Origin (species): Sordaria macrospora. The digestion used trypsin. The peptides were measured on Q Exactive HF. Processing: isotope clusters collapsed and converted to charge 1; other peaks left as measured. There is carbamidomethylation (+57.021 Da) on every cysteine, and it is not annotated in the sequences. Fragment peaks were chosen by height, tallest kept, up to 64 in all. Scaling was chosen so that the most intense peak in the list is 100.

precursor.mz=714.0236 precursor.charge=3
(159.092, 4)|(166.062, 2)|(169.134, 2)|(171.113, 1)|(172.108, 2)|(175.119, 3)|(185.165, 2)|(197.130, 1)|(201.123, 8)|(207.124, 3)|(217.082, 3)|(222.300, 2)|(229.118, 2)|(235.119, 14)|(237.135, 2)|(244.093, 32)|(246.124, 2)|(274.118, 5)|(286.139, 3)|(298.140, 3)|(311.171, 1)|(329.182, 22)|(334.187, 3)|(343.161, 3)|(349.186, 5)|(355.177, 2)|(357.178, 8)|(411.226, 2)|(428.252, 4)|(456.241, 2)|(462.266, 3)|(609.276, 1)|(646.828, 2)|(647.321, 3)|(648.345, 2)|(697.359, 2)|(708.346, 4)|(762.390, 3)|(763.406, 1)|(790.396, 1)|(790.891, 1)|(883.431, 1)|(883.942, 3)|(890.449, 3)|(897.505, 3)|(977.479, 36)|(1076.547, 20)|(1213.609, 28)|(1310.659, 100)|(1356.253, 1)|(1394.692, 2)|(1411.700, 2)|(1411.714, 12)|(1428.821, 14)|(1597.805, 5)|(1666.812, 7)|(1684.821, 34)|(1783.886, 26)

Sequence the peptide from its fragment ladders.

With m/z 714.0236 and charge 3+, the precursor has a neutral mass of 2139.049 Da.

y ladder from the C-terminus, baseline water + proton = 19.018:
y1 175.119: +156.101 = R
y3 349.186: +174.067 = perhaps S + S
y4 462.266: +113.080 = L/I
y5 648.345: +186.079 = W
y6 762.390: +114.045 = N
y7 890.449: +128.059 = Q
y8 977.479: +87.030 = S
y9 1076.547: +99.068 = V
y10 1213.609: +137.062 = H
y11 1310.659: +97.050 = P
y12 1411.714: +101.055 = T
y13 1597.805: +186.091 = W
y14 1684.821: +87.016 = S
y15 1783.886: +99.065 = V
From: last y ion; to: whole peptide (MH+); difference: 356.17 = an open gap

In the b series, reading runs from the N-terminus and begins at a proton (1.007):
b 244.093: +243.086 = perhaps D + Q, or E + N, or G + W (order unknown)
b 357.178: +113.085 = L/I
b 456.241: +99.063 = V

From these steps alone: (243.086 Da)LVSWTPHVSQNWL(174.067 Da)R. Leu and Ile weigh the same, so both are written L.

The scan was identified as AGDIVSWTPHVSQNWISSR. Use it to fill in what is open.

- AGD: calculated 243.086, observed 243.086
- SS: calculated 174.064, observed 174.067
Peptide mass: 2139.050 Da (calculated).

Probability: 0.99
Explained peaks: 159.092: W immonium, 175.119: y1, 201.123: IS internal, 207.124: PH-28 internal, 229.118: DI internal, 235.119: PH internal, 237.135: HV internal, 244.093: b3, 246.124: SW-28 internal, 274.118: SW internal, 286.139: GDI internal, 329.182: a4, 334.187: PHV internal, 349.186: y3, 357.178: b4, 428.252: a5, 456.241: b5, 462.266: y4, 646.828: y11-18(2+), 647.321: y11-17(2+), 648.345: y5, 697.359: y12-18(2+), 708.346: prec-17(3+), 762.390: y6, 790.396: y13-18(2+), 790.891: y13-17(2+), 883.942: y15-17(2+), 890.449: y7, 977.479: y8, 1076.547: y9, 1213.609: y10, 1310.659: y11, 1394.692: y12-17, 1411.714: y12, 1597.805: y13, 1666.812: y14-18, 1684.821: y14, 1783.886: y15